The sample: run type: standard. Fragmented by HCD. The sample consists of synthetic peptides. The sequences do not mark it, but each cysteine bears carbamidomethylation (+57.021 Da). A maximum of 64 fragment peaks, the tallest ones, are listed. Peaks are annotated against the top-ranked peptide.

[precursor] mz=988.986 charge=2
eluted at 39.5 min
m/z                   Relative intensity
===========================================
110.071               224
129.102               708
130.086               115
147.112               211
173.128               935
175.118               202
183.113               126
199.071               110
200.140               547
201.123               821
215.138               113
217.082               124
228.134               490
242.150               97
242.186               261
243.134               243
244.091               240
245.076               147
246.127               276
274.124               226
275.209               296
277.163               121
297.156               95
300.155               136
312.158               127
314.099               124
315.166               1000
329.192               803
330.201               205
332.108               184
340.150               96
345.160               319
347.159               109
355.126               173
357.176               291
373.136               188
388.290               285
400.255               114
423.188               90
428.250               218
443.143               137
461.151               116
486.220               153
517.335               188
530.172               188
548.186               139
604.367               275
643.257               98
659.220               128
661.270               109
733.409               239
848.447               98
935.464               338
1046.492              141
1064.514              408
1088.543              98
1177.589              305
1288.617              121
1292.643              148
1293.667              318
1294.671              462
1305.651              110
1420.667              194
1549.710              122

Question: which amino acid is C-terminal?
That is lysine (K).

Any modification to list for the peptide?
No, there is none to report.

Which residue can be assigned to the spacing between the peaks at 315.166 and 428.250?
Observed difference: 113.084. Matching residue: leucine or isoleucine (L/I). Residue mass: 113.084.

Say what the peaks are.
y1 147.112 | y2 275.209 | y3 388.290 | y4 517.335 | y5 604.367 | y6 733.409 | y7 848.447 | y8 935.464 | y9 1064.514 | y10 1177.589 | y11 1305.651 | y12 1420.667 | y13 1549.710 | b2 201.123 | b3 315.166 | b4 428.250 | y1-H2O 129.102 | y1-NH3 130.086 | y9-H2O 1046.492 | y11-NH3 1288.617 | b2-H2O 183.113 | b3-H2O 297.156 | a2 173.128 | a4 400.255 | internal-ES-H2O 199.071 | internal-LN-CO 200.140 | internal-LE-CO 215.138 | internal-ES 217.082 | internal-LN 228.134 | internal-QI 242.150 | internal-LK 242.186 | internal-LE 243.134 | internal-DQ 244.091 | internal-ED 245.076 | internal-ESD-H2O 314.099 | internal-ESD 332.108 | internal-EDQ-H2O 355.126 | internal-NLE 357.176 | internal-EDQ 373.136 | internal-ESDE 461.151 | internal-LEDQ 486.220

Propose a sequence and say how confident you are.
{"SLNLEDQIESDESELKK": "99%"}

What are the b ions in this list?
b2, b3 and b4.

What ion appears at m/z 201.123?
m/z 201.123 is b2: the first 2 residues (SL), charge 1+.

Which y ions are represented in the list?
y1, y2, y3, y4, y5, y6, y7, y8, y9, y10, y11, y12 and y13.